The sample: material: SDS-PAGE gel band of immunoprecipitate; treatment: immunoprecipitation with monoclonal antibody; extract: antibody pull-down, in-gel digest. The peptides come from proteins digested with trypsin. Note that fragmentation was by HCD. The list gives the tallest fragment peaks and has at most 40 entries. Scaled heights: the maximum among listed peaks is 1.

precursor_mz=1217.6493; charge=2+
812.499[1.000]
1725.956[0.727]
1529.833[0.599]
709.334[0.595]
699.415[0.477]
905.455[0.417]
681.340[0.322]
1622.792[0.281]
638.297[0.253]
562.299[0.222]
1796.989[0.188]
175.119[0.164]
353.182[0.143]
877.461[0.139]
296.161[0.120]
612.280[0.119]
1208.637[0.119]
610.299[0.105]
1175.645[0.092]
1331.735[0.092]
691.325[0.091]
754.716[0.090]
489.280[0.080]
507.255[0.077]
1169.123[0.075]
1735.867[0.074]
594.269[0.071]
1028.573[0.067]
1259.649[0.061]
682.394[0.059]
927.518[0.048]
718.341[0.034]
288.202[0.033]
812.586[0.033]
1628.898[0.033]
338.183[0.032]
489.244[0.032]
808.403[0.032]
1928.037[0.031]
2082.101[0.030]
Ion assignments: 175.119 [y1]; 288.202 [y2]; 489.280 [y4]; 699.415 [y6]; 812.499 [y7]; 927.518 [y8]; 1028.573 [y9]; 1175.645 [y10]; 1331.735 [y12]; 1529.833 [y14]; 1628.898 [y15]; 1725.956 [y16]; 1796.989 [y17]; 1928.037 [y18]; 2082.101 [y20]; 1169.123 [y23^2]; 296.161 [b3]; 353.182 [b4]; 507.255 [b6]; 638.297 [b7]; 709.334 [b8]; 905.455 [b10]; 1259.649 [b14]; 1622.792 [b17]; 1735.867 [b18]; 682.394 [y6-NH3]; 489.244 [b6-H2O]; 691.325 [b8-H2O]; 610.299 [a7]; 681.340 [a8]; 877.461 [a10]; 1208.637 [precursor-H2O^2]
Best candidate: PPTGPGMAPVPTGVFTDIPISNIR - 0.99
Chemical formula: C110H176N28O32S
Monoisotopic mass: 2433.2726 Da
Backbone bonds with an ion: 17 of 23
Protein: Dihydrolipoyllysine-residue acetyltransferase component of pyruvate dehydrogenase complex, mitochondrial (DLAT, P10515)
Location: 406-429
Protein's organism: Homo sapiens
Order not shown by the fragments: P2-T3, P5-G6, P11-T12, G13-V14, P19-I20, S21-N22